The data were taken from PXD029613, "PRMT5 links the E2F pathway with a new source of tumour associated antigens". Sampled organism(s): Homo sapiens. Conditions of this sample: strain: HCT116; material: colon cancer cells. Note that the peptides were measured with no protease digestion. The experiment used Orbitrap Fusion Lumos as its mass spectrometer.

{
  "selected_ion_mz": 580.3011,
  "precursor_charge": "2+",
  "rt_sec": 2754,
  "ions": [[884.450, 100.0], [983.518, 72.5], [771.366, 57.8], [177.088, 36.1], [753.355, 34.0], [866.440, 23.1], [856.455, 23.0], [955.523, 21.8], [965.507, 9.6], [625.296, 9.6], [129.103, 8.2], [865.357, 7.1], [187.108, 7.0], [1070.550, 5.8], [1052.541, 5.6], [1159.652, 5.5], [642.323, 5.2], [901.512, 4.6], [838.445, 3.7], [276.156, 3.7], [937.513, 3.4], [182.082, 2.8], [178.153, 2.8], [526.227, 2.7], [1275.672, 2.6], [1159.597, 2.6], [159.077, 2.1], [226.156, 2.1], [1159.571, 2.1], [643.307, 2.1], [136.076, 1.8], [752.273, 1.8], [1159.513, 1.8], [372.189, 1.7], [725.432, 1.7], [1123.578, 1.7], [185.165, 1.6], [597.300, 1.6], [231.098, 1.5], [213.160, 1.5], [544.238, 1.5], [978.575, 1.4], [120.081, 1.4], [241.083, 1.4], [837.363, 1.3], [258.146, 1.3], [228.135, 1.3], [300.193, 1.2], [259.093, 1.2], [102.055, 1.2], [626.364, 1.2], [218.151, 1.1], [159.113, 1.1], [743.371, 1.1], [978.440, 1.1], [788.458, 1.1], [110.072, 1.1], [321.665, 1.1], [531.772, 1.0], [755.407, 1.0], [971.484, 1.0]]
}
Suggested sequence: EEERVQIVSA - high, 99%
Elemental formula: C48H82N14O19 | Calculated monoisotopic mass: 1158.5881 Da | Intensity explained: 86% | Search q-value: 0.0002 | Protein's organism: Homo sapiens | Residues whose order the peaks leave open: E3-R4
Peaks accounted for: a1 = 102.055; y2-H2O = 159.077; internal VS-CO = 159.113; y2 = 177.088; internal IV-CO = 185.165; internal VS = 187.108; internal IV = 213.160; internal VQ = 228.135; a2 = 231.098; b2-H2O = 241.083; y3-H2O = 258.146; b2 = 259.093; y3 = 276.156; internal IVS = 300.193; b4-H2O = 526.227; b4 = 544.238; b5-H2O = 625.296; b5 = 643.307; a6 = 743.371; b6-H2O = 753.355; b6 = 771.366; a7 = 856.455; b7-H2O = 866.440; b7 = 884.450; y8 = 901.512; a8 = 955.523; b8-H2O = 965.507; b8 = 983.518; b9-H2O = 1052.541; b9 = 1070.550; parent = 1159.597